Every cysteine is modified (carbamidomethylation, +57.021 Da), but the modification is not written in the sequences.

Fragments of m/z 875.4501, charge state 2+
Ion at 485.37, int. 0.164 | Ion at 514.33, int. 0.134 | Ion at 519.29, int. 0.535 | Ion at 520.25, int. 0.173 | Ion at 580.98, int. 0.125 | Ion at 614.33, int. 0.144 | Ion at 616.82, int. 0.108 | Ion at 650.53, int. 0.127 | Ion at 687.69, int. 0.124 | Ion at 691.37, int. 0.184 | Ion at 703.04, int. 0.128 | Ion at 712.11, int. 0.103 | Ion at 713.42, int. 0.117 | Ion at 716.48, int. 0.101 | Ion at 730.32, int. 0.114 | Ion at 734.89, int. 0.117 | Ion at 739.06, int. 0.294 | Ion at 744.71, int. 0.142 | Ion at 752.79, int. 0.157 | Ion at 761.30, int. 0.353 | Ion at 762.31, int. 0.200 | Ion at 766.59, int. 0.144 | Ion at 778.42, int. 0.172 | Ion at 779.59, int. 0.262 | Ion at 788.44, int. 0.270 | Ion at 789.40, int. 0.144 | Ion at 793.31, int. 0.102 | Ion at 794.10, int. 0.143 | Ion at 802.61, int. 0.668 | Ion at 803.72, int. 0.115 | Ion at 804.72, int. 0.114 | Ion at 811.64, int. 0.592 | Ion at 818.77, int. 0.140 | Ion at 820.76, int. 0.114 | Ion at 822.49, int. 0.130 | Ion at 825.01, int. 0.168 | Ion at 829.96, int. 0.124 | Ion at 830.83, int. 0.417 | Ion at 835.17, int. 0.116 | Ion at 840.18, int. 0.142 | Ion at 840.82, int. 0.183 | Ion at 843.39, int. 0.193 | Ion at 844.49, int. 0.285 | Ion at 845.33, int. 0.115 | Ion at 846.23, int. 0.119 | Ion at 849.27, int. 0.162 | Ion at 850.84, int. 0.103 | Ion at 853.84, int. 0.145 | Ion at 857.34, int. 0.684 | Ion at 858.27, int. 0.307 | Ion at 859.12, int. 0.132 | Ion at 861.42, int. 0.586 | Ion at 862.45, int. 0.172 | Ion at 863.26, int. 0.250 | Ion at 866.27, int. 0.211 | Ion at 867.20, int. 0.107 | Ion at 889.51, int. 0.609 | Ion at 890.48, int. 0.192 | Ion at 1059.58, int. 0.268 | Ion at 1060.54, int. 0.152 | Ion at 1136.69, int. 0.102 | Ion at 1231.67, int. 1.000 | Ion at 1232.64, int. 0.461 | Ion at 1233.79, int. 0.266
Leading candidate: AGAEREFKGLGDCLVK, 0.99
Error: -1.3 ppm; Source protein: ADP/ATP translocase 2 (Slc25a5, P51881); Observed mass: 1748.886 Da; Residues whose order the peaks leave open: A3-R5, G9-L10, G11-D12, C13-K16
Peak annotations: 485.37: b(5); 519.29: y(4); 520.25: y(4) M+1; 614.33: b(6); 691.37: y(6); 761.30: b(7); 762.31: b(7) M+1; 802.61: b(15)++ or y(14)-H2O++; 811.64: y(14)++; 840.18: y(15)++; 844.49: y(8)-NH3; 845.33: y(8)-NH3 M+1; 861.42: y(8); 862.45: y(8) M+1; 889.51: b(8); 890.48: b(8) M+1; 1059.58: b(10); 1060.54: b(10) M+1; 1136.69: y(10); 1231.67: b(12); 1232.64: b(12) M+1

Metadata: Species: Mus musculus. The sample: strain: Neuro2A; material: cells; extract: anti-FLAG immunoprecipitate, SDS-PAGE separated. Protein digestion was performed with trypsin. Spectrometer: LTQ Orbitrap. Fragment tolerance: 0.5 m/z.